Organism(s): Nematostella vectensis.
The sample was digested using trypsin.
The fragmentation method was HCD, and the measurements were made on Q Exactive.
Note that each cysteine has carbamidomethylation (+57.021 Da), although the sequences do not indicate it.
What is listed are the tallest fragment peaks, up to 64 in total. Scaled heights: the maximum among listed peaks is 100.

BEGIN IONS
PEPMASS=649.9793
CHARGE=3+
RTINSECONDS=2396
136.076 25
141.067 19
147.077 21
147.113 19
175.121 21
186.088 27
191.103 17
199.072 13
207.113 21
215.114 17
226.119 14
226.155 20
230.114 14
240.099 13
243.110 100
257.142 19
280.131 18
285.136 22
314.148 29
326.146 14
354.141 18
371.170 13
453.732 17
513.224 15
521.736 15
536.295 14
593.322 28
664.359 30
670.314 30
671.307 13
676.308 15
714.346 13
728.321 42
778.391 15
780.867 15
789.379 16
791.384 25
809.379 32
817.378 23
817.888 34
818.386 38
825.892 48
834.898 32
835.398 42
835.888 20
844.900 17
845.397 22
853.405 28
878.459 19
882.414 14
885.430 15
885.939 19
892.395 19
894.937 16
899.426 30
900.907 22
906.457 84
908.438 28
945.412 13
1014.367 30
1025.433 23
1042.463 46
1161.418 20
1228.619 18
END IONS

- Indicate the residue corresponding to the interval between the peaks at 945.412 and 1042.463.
  The gap amounts to 97.051; the matching residue is proline (P) at residue mass 97.053.

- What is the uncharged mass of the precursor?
  The calculation (m/z − 1.00728) × 3 returns 1946.916 Da.

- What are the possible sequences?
  * GGQAGPRPGQPPQHTDSFN, probability 99%

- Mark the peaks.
  186.088 is int. GQ; 215.114 is a3; 226.119 is int. QP; 243.110 is b3; 280.131 is y2; 314.148 is b4; 354.141 is b5-NH3; 371.170 is b5; 453.732 is b10++; 513.224 is y9-NH3++; 521.736 is y9++; 536.295 is int. PRPGQ; 676.308 is int. PPQHTD; 778.391 is b9; 780.867 is y14-NH3++; 789.379 is y14++; 791.384 is b16++; 809.379 is y15-NH3++; 817.888 is y15++; 818.386 is y15++ iso1; 825.892 is b17-H2O++; 834.898 is b17++; 835.398 is b17++ iso1; 844.900 is y16-NH3++; 845.397 is y16-NH3++ iso1; 853.405 is y16++; 878.459 is a10; 899.426 is b18-H2O++; 906.457 is b10; 908.438 is b18++; 945.412 is y8; 1025.433 is y9-NH3; 1042.463 is y9; 1228.619 is b13

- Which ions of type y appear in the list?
  y2, y8, y9, y14, y15 and y16.